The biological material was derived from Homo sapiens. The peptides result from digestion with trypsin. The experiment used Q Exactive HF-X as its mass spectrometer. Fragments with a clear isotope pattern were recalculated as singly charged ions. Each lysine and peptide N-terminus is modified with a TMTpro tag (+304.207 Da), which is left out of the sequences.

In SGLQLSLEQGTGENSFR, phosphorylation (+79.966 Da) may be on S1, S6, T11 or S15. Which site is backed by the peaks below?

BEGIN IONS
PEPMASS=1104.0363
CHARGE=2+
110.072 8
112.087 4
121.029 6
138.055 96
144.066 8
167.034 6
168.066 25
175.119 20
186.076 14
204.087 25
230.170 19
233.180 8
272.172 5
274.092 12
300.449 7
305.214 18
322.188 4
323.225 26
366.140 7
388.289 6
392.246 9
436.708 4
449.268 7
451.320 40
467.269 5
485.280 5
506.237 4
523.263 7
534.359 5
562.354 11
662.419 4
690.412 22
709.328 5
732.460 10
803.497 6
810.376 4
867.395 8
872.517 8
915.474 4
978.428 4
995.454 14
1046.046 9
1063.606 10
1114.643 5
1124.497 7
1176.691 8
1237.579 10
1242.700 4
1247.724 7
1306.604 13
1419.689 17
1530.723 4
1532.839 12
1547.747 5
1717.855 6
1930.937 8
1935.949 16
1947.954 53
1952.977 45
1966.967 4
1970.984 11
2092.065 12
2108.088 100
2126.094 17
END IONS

Ion evidence (b1 at 392.246, b3 at 562.354 and b4 at 690.412) fits S6, not S1. A fit to y8 at 867.395, y9 at 995.454 and y11 at 1237.579 is obtained with S6 and not with T11. y8 at 867.395, y9 at 995.454 and y11 at 1237.579: consistent with S6, not with S15. The site of modification is S6; the peptide is SGLQLS[+79.9663]LEQGTGENSFR.

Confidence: 99%
Identified fragments:
mz,ion
112.087,immonium R-NH3
175.119,y1
305.214,tag ion
322.188,y2
392.246,b1
449.268,b2
506.237,y4-NH3
523.263,y4
534.359,a3
562.354,b3
662.419,a4
690.412,b4
709.328,y6
803.497,b5
810.376,y7
867.395,y8
872.517,b6-H3PO4
978.428,y9-NH3
995.454,y9
1114.643,b8-H3PO4
1124.497,y10
1237.579,y11
1242.700,b9-H3PO4
1306.604,y12-H3PO4
1419.689,y13-H3PO4
1547.747,y14-H3PO4
1717.855,y16-H3PO4